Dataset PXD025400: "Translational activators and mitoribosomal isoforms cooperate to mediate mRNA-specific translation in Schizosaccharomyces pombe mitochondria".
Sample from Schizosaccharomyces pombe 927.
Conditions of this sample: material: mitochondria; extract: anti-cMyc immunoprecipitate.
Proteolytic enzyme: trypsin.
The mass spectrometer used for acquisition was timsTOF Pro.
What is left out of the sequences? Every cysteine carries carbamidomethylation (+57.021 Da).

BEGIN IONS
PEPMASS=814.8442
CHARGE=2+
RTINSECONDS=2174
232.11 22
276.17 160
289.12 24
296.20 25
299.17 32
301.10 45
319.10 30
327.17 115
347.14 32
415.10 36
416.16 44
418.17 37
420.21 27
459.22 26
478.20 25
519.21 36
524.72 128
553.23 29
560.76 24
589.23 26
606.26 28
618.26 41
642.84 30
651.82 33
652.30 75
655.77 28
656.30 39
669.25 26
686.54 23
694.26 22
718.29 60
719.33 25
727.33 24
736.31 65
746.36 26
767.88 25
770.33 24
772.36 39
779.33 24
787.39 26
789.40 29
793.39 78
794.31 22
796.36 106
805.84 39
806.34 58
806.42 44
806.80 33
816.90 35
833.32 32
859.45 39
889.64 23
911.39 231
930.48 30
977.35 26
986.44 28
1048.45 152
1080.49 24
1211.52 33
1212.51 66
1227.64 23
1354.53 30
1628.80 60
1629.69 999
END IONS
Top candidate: ASCVYHDGSFNDTR
Confidence in the match: 0.99
Other possibilities: nothing close
PTMs: only the fixed ones
Molecular formula: C67H97N21O25S
Calculated mass: 1627.6685 Da
Mass error: +3.3 ppm
Explained intensity: 33%
Cleavages seen: 8 of 13
Organism: Schizosaccharomyces pombe
Neutral mass: 1627.674 Da
Residues whose order the peaks leave open: S2-C3, G8-S9, F10-D12, T13-R14
Identified fragments:
ion	m/z
y2	276.17
y5	652.30
y7	796.36
y8	911.39
y9	1048.45
y9++	524.72
y10	1211.52
y10++	606.26
y13++	779.33
b3	319.10
b4	418.17
b6	718.29
b7	833.32
y13-H2O++	770.33
b3-H2O	301.10
p-H2O++	805.84
p-NH3++	806.34